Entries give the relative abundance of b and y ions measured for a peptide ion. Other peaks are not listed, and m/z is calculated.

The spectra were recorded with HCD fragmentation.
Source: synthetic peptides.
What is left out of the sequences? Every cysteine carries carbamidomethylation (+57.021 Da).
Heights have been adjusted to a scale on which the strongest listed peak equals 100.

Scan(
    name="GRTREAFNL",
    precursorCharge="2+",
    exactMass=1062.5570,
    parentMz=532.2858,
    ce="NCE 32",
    peaks=[(132.1019, 29.9, "y1"), (214.1299, 19.3, "b2"), (236.1430, 10.9, "b4^2"), (246.1448, 39.8, "y2"), (300.6642, 63.6, "b5^2"), (315.1775, 4.4, "b3"), (336.1828, 24.5, "b6^2"), (393.2133, 4.2, "y3"), (409.7170, 27.9, "b7^2"), (464.2504, 2.7, "y4"), (466.7385, 100.0, "b8^2"), (471.2786, 13.8, "b4"), (503.7751, 7.6, "y8^2"), (600.3212, 4.6, "b5"), (671.3583, 3.4, "b6"), (749.3940, 9.1, "y6"), (818.4268, 12.8, "b7"), (850.4418, 48.1, "y7"), (932.4697, 3.8, "b8")]
)

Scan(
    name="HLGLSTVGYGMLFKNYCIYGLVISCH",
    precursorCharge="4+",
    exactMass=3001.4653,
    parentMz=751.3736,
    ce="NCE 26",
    peaks=[(156.0768, 45.6, "y1"), (251.1503, 12.3, "b2"), (316.1074, 20.2, "y2"), (403.1394, 56.8, "y3"), (474.7340, 11.5, "y8^2"), (516.2235, 98.1, "y4"), (531.2761, 10.7, "y9^2"), (540.2852, 11.2, "b15^3"), (558.7789, 18.5, "b11^2"), (609.3355, 23.6, "b6"), (615.2919, 78.9, "y5"), (708.4039, 32.2, "b7"), (728.3760, 28.6, "y6"), (759.0395, 16.2, "b20^3"), (765.4254, 30.2, "b8"), (785.3975, 100.0, "y7"), (809.9241, 24.4, "b15^2"), (891.4558, 34.1, "b16^2"), (928.4887, 34.1, "b9"), (948.4608, 83.8, "y8"), (971.4711, 45.6, "b17^2"), (1028.0132, 51.2, "b18^2"), (1061.5448, 19.1, "y9"), (1116.5507, 20.3, "b11"), (1138.0555, 38.8, "b20^2"), (1194.5975, 27.0, "b21^2"), (1229.6348, 19.6, "b12"), (1376.7031, 14.8, "b13")]
)

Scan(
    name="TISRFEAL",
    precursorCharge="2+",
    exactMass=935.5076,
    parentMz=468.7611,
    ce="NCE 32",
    peaks=[(132.1019, 20.5, "y1"), (203.1390, 10.1, "y2"), (215.1390, 8.8, "b2"), (229.6397, 0.2, "b4^2"), (302.1711, 0.3, "b3"), (303.1739, 0.4, "b5^2"), (332.1816, 0.3, "y3"), (367.6952, 0.6, "b6^2"), (403.2138, 0.2, "b7^2"), (458.2722, 4.3, "b4"), (479.2500, 0.5, "y4"), (605.3406, 2.5, "b5"), (635.3511, 2.5, "y5"), (722.3832, 100.0, "y6"), (734.3832, 23.9, "b6"), (805.4203, 11.0, "b7"), (835.4672, 5.6, "y7")]
)

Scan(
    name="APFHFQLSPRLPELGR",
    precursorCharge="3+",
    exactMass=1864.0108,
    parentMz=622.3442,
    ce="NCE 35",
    peaks=[(169.0972, 22.7, "b2"), (175.1190, 11.7, "y1"), (232.1404, 1.9, "y2"), (286.1635, 1.5, "y5^2"), (316.1656, 3.2, "b3"), (342.7056, 0.5, "y6^2"), (345.2245, 18.8, "y3"), (364.6794, 0.5, "b6^2"), (420.7561, 0.3, "y7^2"), (453.2245, 5.7, "b4"), (469.2825, 6.5, "y8^2"), (474.2671, 1.3, "y4"), (512.7985, 11.6, "y9^2"), (569.3406, 12.5, "y10^2"), (571.3198, 12.5, "y5"), (591.3143, 1.2, "b10^2"), (600.2929, 2.4, "b5"), (633.3699, 38.4, "y11^2"), (647.8564, 0.4, "b11^2"), (684.4039, 5.1, "y6"), (706.9041, 100.0, "y12^2"), (728.3515, 1.6, "b6"), (760.9041, 2.3, "b13^2"), (775.4335, 57.4, "y13^2"), (841.4355, 1.1, "b7"), (845.9568, 0.5, "b15^2"), (848.9677, 44.9, "y14^2"), (897.4941, 6.2, "y15^2"), (928.4676, 0.8, "b8"), (937.5578, 0.3, "y8"), (1024.5898, 0.8, "y9"), (1137.6738, 0.3, "y10")]
)

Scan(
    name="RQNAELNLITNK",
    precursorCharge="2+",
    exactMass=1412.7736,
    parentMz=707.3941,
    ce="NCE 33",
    peaks=[(147.1128, 30.7, "y1"), (261.1557, 63.9, "y2"), (285.1670, 2.9, "b2"), (356.6905, 8.3, "b6^2"), (362.2034, 100.0, "y3"), (399.2099, 3.9, "b3"), (413.7119, 24.5, "b7^2"), (470.2470, 43.1, "b4"), (470.2540, 43.1, "b8^2"), (475.2875, 19.6, "y4"), (526.7960, 3.2, "b9^2"), (577.3198, 19.6, "b10^2"), (588.3715, 5.5, "y5"), (599.2896, 35.9, "b5"), (634.3413, 1.2, "b11^2"), (702.4145, 4.2, "y6"), (712.3737, 26.3, "b6"), (815.4985, 3.0, "y7"), (826.4166, 85.4, "b7"), (939.5007, 84.4, "b8"), (944.5411, 0.8, "y8"), (1015.5782, 0.9, "y9"), (1052.5847, 71.6, "b9"), (1129.6212, 0.7, "y10"), (1153.6324, 24.7, "b10"), (1257.6797, 1.4, "y11"), (1267.6753, 12.3, "b11")]
)

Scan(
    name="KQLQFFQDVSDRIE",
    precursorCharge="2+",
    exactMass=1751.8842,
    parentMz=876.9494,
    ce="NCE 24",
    peaks=[(148.0604, 42.2, "y1"), (257.1608, 35.7, "b2"), (261.1445, 32.5, "y2"), (370.2449, 68.1, "b3"), (417.2456, 91.0, "y3"), (619.3046, 72.8, "y5"), (645.3719, 61.7, "b5"), (692.3306, 100.0, "y11^2"), (718.3730, 83.3, "y6"), (812.9019, 77.3, "y13^2"), (833.4000, 58.1, "y7"), (961.4585, 49.3, "y8"), (1035.5258, 50.1, "b8"), (1108.5270, 86.7, "y9"), (1255.5953, 93.6, "y10"), (1383.6539, 45.4, "y11"), (1496.7380, 36.6, "y12")]
)

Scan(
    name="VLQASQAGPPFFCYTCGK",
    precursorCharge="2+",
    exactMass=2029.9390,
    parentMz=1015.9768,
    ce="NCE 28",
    peaks=[(204.1343, 11.3, "y2"), (213.1598, 13.3, "b2"), (341.2183, 49.1, "b3"), (364.1649, 18.1, "y3"), (412.2554, 17.4, "b4"), (465.2126, 18.1, "y4"), (499.2875, 14.4, "b5"), (627.3461, 16.1, "b6"), (628.2759, 12.5, "y5"), (638.7781, 13.6, "y10^2"), (698.3832, 22.4, "b7"), (755.4046, 18.9, "b8"), (788.3066, 24.4, "y6"), (935.3750, 16.1, "y7"), (1179.4962, 15.4, "y9"), (1276.5490, 100.0, "y10"), (1333.5704, 94.9, "y11"), (1404.6075, 55.2, "y12"), (1619.6981, 17.4, "y14"), (1690.7352, 9.3, "y15")]
)

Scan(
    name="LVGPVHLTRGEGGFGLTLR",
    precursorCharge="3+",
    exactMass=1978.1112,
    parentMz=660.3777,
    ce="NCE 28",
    peaks=[(175.1190, 5.0, "y1"), (213.1598, 9.3, "b2"), (270.1812, 1.9, "b3"), (288.2030, 2.3, "y2"), (389.2507, 2.1, "y3"), (632.3439, 10.2, "y12^2"), (637.3542, 2.3, "b13^2"), (688.8859, 17.3, "y13^2"), (757.4153, 22.4, "y14^2"), (806.9495, 4.8, "y15^2"), (855.4759, 14.0, "y16^2"), (883.9866, 100.0, "y17^2"), (933.5209, 12.3, "y18^2"), (1006.5316, 3.0, "y10")]
)

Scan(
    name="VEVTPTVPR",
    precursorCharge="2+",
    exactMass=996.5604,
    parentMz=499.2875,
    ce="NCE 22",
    peaks=[(175.1190, 0.4, "y1"), (229.1183, 93.9, "b2"), (272.1717, 9.2, "y2"), (285.1739, 22.6, "y5^2"), (328.1867, 29.3, "b3"), (335.6978, 6.6, "y6^2"), (371.2401, 1.0, "y3"), (385.2320, 5.7, "y7^2"), (429.2344, 33.3, "b4"), (449.7533, 3.8, "y8^2"), (472.2878, 2.4, "y4"), (526.2871, 0.6, "b5"), (569.3406, 100.0, "y5"), (627.3348, 0.5, "b6"), (670.3882, 52.6, "y6"), (726.4033, 2.3, "b7"), (769.4567, 76.8, "y7"), (898.4993, 5.9, "y8")]
)

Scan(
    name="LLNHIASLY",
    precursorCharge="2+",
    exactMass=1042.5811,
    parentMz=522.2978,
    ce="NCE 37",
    peaks=[(182.0812, 100.0, "y1"), (227.1754, 4.7, "b2"), (295.1652, 11.2, "y2"), (341.2183, 3.0, "b3"), (409.2138, 2.9, "y7^2"), (478.2773, 40.1, "b4"), (591.3613, 28.8, "b5"), (662.3984, 15.7, "b6"), (749.4304, 24.6, "b7"), (862.5145, 3.1, "b8")]
)